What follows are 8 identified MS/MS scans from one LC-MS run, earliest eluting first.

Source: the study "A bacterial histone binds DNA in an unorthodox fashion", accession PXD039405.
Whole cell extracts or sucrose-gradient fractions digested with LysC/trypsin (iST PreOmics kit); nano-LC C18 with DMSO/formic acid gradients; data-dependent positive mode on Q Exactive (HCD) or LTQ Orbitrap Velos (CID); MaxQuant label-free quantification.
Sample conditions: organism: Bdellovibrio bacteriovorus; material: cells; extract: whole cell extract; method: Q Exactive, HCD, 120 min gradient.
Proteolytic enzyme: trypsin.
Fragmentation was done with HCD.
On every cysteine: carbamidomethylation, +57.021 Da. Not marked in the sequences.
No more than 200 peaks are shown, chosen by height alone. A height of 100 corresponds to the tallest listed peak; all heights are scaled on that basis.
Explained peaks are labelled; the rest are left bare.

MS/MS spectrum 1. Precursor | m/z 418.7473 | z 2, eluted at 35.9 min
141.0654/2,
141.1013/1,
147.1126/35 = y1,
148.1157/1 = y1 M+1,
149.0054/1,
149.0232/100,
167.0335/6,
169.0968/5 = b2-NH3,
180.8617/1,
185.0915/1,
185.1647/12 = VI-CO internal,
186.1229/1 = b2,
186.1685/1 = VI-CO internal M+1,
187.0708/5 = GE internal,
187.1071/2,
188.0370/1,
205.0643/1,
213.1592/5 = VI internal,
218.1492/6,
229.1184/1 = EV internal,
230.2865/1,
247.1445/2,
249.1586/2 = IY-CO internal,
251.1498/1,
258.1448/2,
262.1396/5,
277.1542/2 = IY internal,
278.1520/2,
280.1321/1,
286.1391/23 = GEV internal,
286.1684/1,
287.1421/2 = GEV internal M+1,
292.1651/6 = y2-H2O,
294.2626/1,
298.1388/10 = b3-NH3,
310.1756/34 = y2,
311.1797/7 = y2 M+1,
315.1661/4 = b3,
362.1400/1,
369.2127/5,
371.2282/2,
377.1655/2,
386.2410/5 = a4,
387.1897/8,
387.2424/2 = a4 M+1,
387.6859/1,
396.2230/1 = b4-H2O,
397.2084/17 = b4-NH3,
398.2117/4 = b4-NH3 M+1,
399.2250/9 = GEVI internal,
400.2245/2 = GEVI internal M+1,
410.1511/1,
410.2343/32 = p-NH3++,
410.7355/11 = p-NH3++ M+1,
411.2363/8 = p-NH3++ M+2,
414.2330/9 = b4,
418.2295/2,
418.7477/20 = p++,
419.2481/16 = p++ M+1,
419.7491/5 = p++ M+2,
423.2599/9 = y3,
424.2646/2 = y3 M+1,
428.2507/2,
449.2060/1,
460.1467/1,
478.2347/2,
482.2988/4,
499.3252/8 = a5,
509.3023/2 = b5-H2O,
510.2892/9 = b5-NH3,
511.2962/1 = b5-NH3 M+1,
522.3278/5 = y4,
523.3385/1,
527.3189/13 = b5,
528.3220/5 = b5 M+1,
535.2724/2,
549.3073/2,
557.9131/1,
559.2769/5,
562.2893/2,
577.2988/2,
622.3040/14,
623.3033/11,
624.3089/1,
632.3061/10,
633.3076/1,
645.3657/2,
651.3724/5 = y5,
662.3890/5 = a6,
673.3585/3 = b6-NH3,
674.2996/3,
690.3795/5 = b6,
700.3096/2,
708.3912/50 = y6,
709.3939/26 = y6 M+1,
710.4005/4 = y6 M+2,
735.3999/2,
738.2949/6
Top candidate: KGEVIYK (99%)
Calculated monoisotopic mass: 835.4804 Da
Explained intensity: 65%
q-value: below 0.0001
Neutral mass: 835.480 Da

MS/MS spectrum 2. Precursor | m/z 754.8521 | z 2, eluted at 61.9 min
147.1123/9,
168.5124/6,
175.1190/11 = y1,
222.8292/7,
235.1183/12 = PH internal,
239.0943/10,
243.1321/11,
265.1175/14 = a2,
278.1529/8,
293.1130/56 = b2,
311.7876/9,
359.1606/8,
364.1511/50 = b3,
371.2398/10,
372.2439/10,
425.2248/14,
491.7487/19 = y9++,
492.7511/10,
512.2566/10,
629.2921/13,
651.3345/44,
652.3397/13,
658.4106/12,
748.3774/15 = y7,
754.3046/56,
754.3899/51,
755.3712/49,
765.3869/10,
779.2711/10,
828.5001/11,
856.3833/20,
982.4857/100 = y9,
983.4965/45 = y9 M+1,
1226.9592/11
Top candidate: YEAYPHQLSGGMR (90%)
Calculated monoisotopic mass: 1507.6878 Da
Explained intensity: 43%
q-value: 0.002
Neutral mass: 1507.690 Da

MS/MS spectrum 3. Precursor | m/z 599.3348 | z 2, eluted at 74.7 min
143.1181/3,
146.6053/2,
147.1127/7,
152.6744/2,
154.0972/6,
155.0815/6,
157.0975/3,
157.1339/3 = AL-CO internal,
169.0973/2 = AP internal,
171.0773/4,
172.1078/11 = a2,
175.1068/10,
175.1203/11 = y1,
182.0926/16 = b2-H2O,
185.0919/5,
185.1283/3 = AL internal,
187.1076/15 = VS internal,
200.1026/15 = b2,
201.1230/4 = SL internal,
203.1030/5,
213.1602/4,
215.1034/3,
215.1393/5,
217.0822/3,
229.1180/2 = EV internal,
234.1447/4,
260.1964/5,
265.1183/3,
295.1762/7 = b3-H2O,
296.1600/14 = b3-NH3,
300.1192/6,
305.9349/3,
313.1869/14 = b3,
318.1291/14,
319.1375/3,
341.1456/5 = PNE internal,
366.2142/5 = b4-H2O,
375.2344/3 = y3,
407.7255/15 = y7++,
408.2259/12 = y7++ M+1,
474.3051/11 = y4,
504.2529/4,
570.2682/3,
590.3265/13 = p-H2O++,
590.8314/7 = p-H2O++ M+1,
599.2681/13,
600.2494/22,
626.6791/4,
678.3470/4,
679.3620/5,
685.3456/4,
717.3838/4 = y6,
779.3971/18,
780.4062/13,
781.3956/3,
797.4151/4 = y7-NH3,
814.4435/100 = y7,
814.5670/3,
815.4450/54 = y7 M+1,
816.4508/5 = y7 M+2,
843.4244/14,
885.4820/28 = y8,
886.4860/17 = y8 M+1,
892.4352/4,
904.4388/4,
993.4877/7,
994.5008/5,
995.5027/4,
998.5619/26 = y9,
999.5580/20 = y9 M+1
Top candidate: QALAPNEVSLR (99%)
Calculated monoisotopic mass: 1196.6513 Da
Explained intensity: 65%
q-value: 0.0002
Neutral mass: 1196.655 Da

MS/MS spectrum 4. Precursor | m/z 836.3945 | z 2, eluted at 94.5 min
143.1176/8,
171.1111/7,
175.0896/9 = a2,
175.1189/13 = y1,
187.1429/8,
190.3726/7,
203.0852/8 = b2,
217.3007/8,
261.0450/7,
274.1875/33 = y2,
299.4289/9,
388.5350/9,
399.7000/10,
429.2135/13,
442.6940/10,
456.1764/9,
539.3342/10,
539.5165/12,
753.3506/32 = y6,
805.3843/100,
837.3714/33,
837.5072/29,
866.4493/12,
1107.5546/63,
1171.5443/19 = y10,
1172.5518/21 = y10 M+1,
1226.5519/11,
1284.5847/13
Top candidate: AMGQISAM(+15.99)LSYNDVR (90%)
Calculated monoisotopic mass: 1670.7756 Da
Explained intensity: 26%
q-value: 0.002
Neutral mass: 1670.774 Da

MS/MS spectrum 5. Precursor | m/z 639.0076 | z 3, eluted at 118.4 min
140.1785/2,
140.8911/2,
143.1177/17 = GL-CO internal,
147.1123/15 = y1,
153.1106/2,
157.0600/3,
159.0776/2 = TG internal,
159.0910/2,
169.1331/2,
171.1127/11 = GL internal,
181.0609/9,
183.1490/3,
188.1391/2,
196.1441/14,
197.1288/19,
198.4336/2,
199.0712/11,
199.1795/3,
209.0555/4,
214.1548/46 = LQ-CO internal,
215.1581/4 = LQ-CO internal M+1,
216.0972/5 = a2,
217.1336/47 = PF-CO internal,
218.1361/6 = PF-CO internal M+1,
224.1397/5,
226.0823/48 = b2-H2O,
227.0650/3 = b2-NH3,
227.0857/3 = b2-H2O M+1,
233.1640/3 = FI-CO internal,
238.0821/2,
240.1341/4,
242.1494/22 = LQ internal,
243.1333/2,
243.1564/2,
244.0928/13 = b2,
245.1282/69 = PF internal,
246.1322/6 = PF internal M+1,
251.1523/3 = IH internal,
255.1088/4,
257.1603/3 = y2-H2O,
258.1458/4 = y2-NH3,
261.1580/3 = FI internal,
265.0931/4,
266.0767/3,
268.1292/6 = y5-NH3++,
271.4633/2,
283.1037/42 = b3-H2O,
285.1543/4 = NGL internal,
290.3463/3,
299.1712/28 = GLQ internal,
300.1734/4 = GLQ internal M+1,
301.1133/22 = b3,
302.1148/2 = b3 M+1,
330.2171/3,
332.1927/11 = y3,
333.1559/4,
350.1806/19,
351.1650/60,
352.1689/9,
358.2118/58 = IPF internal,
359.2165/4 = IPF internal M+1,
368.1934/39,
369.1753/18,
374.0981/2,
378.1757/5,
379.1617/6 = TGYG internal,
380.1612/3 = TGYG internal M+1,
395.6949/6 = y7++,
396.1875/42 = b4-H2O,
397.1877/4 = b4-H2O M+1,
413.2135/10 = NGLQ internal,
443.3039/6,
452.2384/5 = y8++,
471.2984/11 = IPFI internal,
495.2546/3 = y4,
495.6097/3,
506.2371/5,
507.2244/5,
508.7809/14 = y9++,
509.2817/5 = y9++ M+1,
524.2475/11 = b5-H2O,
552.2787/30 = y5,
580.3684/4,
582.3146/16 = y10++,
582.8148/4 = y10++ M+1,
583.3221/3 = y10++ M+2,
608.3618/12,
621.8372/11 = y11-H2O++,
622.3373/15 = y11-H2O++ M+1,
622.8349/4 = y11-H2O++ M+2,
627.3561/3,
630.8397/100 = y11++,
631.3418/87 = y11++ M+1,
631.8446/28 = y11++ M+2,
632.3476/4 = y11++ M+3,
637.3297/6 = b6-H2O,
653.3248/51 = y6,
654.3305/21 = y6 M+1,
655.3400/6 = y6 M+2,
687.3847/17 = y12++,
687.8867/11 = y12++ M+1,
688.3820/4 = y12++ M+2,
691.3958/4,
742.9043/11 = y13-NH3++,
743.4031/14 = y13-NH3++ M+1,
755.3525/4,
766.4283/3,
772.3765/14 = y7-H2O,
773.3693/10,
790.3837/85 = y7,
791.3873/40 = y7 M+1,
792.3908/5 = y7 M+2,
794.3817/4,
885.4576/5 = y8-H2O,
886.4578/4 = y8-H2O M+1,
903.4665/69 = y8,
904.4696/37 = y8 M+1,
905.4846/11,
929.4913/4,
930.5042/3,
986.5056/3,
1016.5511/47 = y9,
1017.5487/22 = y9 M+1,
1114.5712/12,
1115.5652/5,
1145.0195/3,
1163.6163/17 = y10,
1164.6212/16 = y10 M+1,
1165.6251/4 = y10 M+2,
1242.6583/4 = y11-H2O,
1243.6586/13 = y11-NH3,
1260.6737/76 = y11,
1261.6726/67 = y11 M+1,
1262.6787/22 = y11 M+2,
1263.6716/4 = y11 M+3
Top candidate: ENGLQIPFIIHTGYGQK (99%)
Calculated monoisotopic mass: 1913.9999 Da
Explained intensity: 81%
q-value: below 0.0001
Neutral mass: 1914.001 Da

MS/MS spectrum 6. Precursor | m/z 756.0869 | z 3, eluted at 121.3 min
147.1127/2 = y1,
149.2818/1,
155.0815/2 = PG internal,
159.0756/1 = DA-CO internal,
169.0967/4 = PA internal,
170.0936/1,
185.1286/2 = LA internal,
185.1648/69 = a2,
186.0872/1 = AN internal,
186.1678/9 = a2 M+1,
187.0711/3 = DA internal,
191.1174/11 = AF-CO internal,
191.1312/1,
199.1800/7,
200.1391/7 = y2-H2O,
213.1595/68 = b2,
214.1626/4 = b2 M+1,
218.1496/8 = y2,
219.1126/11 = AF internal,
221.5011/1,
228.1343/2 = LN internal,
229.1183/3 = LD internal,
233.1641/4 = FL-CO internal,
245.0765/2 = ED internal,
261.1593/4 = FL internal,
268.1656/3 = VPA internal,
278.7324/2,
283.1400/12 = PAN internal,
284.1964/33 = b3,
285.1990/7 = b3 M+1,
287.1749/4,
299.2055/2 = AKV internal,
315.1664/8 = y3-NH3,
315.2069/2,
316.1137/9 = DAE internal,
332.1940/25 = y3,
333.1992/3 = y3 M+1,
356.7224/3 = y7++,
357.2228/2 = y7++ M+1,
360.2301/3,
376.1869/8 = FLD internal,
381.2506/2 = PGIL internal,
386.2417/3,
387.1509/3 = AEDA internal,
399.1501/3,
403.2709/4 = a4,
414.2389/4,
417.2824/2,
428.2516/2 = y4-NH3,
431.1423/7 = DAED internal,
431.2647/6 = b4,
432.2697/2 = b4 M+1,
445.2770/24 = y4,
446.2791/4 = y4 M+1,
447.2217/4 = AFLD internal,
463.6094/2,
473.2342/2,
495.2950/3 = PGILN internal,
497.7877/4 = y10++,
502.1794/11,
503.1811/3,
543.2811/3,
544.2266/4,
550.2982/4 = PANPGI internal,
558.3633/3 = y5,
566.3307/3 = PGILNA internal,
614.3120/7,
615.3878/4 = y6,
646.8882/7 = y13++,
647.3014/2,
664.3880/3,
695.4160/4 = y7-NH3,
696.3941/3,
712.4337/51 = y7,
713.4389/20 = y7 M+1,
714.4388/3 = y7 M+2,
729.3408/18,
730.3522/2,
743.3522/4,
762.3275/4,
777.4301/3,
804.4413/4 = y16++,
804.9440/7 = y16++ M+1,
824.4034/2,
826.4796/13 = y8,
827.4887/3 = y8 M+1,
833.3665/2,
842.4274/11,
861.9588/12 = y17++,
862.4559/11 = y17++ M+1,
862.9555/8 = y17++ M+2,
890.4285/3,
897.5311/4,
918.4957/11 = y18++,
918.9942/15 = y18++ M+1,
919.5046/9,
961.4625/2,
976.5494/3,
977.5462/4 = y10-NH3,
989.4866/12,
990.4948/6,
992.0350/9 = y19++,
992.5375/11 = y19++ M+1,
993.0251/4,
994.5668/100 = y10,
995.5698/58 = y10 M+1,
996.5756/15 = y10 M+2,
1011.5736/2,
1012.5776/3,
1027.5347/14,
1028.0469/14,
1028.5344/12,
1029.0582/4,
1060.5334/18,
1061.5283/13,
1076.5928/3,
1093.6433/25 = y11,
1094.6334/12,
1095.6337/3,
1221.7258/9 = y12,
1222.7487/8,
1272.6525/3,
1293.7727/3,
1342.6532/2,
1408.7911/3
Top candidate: VLAFLDAEDAKVPANPGILNAK (99%)
Calculated monoisotopic mass: 2265.2369 Da
Explained intensity: 74%
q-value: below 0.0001
Neutral mass: 2265.239 Da

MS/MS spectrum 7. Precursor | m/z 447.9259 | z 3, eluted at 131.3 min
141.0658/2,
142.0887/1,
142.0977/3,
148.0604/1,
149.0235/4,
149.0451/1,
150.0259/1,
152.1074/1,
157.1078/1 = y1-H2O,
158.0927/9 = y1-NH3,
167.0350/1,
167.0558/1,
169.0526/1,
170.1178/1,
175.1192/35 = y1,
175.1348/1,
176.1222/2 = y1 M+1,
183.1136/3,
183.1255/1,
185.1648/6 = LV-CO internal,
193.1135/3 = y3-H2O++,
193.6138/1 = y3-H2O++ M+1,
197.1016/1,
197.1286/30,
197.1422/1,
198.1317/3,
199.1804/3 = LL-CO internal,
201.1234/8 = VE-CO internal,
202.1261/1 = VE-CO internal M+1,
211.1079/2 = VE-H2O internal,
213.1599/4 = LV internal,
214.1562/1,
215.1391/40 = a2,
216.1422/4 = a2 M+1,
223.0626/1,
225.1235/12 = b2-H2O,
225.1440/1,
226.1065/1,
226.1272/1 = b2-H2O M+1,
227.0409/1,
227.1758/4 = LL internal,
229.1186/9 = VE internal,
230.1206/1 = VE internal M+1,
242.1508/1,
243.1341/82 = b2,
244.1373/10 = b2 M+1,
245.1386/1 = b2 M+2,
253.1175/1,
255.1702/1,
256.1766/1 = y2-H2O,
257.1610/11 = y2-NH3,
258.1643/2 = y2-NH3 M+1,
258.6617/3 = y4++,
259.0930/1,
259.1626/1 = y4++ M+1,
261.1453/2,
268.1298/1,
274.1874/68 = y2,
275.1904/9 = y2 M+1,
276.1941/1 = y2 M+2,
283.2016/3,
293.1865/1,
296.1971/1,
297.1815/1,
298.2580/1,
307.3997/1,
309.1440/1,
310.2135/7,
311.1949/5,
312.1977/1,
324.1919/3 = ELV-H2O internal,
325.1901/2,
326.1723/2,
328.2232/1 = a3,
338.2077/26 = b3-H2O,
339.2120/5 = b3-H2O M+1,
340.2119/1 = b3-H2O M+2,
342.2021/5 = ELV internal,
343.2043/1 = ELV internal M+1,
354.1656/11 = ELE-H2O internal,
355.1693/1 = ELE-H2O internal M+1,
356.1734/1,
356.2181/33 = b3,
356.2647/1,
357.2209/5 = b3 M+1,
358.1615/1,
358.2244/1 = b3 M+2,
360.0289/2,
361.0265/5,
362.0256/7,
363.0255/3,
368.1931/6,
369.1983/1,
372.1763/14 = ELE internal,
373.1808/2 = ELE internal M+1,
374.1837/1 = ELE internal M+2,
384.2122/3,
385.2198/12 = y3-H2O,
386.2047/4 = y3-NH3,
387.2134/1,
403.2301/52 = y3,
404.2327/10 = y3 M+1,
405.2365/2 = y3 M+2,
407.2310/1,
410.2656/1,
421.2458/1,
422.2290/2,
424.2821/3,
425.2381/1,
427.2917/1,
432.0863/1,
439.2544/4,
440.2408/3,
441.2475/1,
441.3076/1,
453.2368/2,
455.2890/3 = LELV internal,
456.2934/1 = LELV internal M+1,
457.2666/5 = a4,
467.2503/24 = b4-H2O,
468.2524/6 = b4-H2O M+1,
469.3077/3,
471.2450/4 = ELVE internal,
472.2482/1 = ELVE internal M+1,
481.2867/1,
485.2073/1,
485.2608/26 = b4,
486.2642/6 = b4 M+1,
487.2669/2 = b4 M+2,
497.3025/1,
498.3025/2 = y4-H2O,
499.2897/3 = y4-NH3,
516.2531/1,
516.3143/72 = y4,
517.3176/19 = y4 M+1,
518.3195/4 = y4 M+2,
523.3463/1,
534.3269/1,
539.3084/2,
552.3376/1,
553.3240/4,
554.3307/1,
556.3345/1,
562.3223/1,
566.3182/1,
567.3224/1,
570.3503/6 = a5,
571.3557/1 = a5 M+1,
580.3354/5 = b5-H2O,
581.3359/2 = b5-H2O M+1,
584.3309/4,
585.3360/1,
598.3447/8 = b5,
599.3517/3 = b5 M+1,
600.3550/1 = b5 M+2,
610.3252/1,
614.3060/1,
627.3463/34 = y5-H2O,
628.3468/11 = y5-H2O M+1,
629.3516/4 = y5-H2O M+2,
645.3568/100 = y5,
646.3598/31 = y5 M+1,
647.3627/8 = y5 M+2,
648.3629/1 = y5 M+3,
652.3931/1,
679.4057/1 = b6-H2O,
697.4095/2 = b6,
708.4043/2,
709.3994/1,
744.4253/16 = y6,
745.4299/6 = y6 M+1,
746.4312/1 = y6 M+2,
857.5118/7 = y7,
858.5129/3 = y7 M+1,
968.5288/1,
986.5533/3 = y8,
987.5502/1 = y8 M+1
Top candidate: ELLELVELEVR (99%)
Calculated monoisotopic mass: 1340.7551 Da
Explained intensity: 86%
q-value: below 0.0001
Neutral mass: 1340.756 Da

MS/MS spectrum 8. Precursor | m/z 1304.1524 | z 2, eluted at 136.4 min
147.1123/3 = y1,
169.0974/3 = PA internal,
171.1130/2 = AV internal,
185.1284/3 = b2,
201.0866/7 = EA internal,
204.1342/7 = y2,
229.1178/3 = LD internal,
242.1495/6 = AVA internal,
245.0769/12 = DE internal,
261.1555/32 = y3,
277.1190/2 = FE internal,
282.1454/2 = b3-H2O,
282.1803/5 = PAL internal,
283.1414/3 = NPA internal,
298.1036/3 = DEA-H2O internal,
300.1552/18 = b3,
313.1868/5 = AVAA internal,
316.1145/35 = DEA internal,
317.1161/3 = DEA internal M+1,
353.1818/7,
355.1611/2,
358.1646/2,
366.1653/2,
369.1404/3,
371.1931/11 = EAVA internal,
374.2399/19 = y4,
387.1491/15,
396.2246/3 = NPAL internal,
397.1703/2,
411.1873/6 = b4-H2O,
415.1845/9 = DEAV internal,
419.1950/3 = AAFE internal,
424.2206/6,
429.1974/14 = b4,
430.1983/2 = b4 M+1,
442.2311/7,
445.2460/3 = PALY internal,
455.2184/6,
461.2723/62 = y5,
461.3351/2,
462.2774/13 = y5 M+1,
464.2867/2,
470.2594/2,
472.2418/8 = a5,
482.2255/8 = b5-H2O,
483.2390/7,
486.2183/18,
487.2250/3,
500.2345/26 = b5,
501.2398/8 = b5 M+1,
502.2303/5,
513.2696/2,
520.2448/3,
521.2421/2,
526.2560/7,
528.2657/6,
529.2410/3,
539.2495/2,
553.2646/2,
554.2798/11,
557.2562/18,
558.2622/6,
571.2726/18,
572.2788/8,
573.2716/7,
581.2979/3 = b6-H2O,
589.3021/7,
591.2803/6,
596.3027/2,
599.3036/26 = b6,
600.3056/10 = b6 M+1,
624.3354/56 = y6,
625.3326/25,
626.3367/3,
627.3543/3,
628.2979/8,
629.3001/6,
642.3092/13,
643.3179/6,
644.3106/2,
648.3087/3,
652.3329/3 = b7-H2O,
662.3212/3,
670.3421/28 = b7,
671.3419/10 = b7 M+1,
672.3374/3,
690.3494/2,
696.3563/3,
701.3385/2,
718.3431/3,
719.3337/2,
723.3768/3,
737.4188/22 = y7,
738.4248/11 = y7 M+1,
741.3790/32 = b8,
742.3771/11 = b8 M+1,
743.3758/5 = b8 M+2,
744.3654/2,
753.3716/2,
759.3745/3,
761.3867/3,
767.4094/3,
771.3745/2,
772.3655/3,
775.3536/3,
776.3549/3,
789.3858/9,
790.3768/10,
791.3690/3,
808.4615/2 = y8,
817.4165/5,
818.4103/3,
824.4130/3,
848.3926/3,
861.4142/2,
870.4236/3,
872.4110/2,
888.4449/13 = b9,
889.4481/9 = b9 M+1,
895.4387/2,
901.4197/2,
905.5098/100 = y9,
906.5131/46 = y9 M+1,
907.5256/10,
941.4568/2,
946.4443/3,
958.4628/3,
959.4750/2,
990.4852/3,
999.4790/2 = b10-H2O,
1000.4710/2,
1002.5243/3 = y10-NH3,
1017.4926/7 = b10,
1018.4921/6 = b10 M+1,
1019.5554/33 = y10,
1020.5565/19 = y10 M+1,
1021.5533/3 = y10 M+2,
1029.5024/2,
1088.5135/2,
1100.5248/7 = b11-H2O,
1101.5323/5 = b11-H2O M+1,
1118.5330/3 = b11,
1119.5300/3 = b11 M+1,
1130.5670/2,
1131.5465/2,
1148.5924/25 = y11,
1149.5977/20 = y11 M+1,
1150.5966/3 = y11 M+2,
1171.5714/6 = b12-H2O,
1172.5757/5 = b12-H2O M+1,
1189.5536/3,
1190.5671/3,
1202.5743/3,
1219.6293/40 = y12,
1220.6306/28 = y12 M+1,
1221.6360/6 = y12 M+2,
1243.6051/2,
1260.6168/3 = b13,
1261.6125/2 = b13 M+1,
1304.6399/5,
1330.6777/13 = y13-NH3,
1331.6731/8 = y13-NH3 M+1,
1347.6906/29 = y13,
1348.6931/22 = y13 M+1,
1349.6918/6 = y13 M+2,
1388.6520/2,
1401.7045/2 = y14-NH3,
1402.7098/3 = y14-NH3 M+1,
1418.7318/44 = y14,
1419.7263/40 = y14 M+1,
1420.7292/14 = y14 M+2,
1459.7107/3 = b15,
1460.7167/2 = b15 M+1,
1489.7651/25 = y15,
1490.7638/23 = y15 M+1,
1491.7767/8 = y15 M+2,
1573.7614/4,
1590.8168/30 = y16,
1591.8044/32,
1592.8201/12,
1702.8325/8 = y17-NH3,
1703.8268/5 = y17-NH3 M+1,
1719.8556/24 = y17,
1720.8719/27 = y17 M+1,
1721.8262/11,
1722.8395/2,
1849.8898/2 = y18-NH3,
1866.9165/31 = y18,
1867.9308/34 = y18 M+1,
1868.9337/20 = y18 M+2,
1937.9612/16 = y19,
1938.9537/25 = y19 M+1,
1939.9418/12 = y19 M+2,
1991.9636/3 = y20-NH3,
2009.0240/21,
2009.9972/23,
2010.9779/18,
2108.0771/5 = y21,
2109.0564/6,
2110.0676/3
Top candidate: ALDEAVAAFETAAQAENPALYSLGGK (99%)
Calculated monoisotopic mass: 2606.2864 Da
Explained intensity: 72%
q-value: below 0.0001
Neutral mass: 2606.290 Da